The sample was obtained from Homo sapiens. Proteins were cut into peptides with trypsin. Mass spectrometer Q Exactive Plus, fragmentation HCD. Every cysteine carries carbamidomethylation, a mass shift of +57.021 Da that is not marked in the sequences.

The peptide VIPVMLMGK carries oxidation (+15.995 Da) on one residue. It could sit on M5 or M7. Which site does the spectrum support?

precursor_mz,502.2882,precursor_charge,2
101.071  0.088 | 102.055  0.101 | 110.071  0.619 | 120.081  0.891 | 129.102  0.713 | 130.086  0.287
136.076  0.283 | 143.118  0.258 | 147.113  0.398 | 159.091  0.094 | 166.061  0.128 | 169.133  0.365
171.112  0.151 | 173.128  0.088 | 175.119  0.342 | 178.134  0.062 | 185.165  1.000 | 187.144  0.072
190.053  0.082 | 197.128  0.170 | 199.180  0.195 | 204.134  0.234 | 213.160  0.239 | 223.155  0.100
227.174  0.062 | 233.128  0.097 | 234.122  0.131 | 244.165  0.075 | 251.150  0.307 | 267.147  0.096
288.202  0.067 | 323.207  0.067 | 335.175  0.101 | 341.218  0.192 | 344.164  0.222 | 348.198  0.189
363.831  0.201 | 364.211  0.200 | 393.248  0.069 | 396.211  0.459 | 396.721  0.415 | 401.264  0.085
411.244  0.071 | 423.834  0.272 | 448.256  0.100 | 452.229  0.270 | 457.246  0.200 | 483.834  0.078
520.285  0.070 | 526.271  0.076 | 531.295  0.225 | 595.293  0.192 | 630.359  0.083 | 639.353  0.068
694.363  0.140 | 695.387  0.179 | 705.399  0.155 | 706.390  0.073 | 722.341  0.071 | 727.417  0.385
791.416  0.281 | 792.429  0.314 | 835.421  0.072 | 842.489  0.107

M5, not M7, is consistent with y3 at 335.175 and y4 at 448.256. The answer is M5, corresponding to VIPVM(ox)LMGK.

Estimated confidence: 0.99
Marked peaks:
147.11 y1
204.13 y2
335.18 y3
448.26 y4
595.29 y5
694.36 y6
791.42 y7
396.21 y7^2+
213.16 b2
129.10 y1-H2O
130.09 y1-NH3
531.30 y5-CH4SO
727.42 y7-CH4SO
364.21 y7-CH4SO^2+
185.17 a2
344.16 int(PVM(ox))
457.25 int(IPVM(ox))